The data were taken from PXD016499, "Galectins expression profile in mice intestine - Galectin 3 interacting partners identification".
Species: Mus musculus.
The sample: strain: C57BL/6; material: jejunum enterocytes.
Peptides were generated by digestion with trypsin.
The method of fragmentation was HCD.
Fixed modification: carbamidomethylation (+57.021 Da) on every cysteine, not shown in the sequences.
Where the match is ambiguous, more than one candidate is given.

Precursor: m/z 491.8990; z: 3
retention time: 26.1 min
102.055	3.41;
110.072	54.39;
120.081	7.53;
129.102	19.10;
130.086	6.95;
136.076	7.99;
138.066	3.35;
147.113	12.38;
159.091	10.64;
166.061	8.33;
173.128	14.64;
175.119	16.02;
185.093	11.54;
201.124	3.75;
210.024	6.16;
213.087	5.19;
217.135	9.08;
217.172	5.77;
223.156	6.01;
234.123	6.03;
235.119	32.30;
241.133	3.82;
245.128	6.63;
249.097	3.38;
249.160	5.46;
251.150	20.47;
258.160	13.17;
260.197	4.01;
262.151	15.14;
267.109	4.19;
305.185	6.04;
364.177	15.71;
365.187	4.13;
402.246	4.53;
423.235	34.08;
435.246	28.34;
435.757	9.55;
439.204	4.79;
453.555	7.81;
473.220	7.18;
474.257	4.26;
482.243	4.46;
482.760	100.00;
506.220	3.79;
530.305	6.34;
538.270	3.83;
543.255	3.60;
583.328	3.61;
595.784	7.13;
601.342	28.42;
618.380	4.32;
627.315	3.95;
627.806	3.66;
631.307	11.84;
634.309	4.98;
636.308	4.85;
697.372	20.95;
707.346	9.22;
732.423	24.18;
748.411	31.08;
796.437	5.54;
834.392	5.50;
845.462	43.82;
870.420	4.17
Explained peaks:
y1	175.119
y2	262.151
y4	506.220
y5	634.309
y7	834.392
y9(2+)	538.270
y10(2+)	595.784
y11(2+)	631.307
y12(3+)	453.555
b2	213.087
y2-NH3	245.128
y8-NH3(2+)	473.220
a2	185.093
imm. E	102.055
Proposed peptide: DPADIQAEKEDSR (highly likely, 90%)
Calculated monoisotopic mass: 1472.6743 Da
Mass error: +0.6 ppm
Explained intensity: 14%
Bonds covered: 9 of 12
Observed mass: 1472.675 Da